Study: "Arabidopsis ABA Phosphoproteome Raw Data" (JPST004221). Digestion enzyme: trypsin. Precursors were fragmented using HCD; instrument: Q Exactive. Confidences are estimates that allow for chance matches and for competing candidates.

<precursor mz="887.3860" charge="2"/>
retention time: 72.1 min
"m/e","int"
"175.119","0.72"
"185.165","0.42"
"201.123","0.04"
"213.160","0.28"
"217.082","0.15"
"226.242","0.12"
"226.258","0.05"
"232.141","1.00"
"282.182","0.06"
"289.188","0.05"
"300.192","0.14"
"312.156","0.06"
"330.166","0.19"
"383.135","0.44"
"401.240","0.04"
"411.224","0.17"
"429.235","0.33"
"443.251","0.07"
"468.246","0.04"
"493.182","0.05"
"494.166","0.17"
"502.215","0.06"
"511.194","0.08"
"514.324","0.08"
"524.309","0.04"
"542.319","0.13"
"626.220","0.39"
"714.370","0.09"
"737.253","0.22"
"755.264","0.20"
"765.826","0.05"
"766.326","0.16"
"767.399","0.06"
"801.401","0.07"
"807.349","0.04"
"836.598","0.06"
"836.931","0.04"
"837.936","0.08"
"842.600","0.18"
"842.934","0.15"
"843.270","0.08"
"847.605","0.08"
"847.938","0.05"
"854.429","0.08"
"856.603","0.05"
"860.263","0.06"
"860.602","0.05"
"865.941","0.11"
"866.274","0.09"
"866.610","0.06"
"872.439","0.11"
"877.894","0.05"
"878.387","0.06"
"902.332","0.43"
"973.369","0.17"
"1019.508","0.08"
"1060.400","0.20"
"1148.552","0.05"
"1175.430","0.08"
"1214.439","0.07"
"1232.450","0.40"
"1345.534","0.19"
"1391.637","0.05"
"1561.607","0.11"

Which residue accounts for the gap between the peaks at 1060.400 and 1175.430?
Delta = 115.030; match: aspartate (D) (residue mass 115.027).

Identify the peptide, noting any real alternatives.
1. VISELGDSAFEDQC(triox)GR | good, 90%

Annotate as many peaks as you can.
175.119 (y1 +R), 232.141 (y2 +G), 383.135 (y3 +C(triox)), 511.194 (y4 +Q), 626.220 (y5 +D), 755.264 (y6 +E), 902.332 (y7 +F), 973.369 (y8 +A), 1060.400 (y9 +S), 1175.430 (y10 +D), 1232.450 (y11 +G), 1345.534 (y12 +L), 1561.607 (y14 +SE), 213.160 (b2 +VI), 300.192 (b3 +S), 429.235 (b4 +E), 542.319 (b5 +L), 714.370 (b7 +GD), 801.401 (b8 +S), 872.439 (b9 +A), 1019.508 (b10 +F), 1148.552 (b11 +E), 1391.637 (b13 +DQ), 493.182 (y4-18), 494.166 (y4-17), 737.253 (y6-18), 1214.439 (y11-18), 282.182 (b3-18), 411.224 (b4-18), 524.309 (b5-18), 854.429 (b9-18), 185.165 (a2), 401.240 (a4), 514.324 (a5), 878.387 (precursor-18(2+)), 201.123 (int IS), 217.082 (int SE), 312.156 (int ISE-18), 330.166 (int ISE), 443.251 (int ISEL)

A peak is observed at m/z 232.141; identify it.
The peak at m/z 232.141 is the ion y2, which here means the last 2 residues (GR), charge 1+.